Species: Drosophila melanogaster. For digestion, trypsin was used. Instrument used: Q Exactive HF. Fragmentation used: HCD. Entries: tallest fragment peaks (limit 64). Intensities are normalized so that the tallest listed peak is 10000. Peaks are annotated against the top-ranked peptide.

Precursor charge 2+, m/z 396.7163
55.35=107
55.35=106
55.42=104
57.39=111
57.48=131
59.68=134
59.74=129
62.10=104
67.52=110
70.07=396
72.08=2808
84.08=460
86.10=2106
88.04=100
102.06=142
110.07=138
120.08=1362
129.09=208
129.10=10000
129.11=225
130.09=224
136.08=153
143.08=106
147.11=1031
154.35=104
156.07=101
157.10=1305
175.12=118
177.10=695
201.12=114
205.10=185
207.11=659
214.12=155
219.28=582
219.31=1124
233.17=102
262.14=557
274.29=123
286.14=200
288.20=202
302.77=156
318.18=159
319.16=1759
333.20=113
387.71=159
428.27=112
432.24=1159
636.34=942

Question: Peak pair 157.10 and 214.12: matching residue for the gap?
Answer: The observed gap, 57.02, agrees with the residue mass of glycine (G), 57.02.

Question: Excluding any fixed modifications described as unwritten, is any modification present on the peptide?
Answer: No modification to report.

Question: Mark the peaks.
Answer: 147.11 y1, 262.14 y2, 319.16 y3, 432.24 y4, 636.34 y6, 157.10 b2, 214.12 b3, 130.09 y1-NH3, 129.10 a2, 387.71 prec-H2O(2+), 177.10 int. GF-CO, 205.10 int. GF, 286.14 int. IGD, 318.18 int. GFI, 72.08 imm. V, 84.08 imm. K-NH3, 86.10 imm. L/I, 88.04 imm. D, 120.08 imm. F

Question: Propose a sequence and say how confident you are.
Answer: GVGFIGDK
Conf.: 0.99

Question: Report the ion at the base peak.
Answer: mz=129.10; ion=a2; description=the first 2 residues (GV), charge 1+, minus CO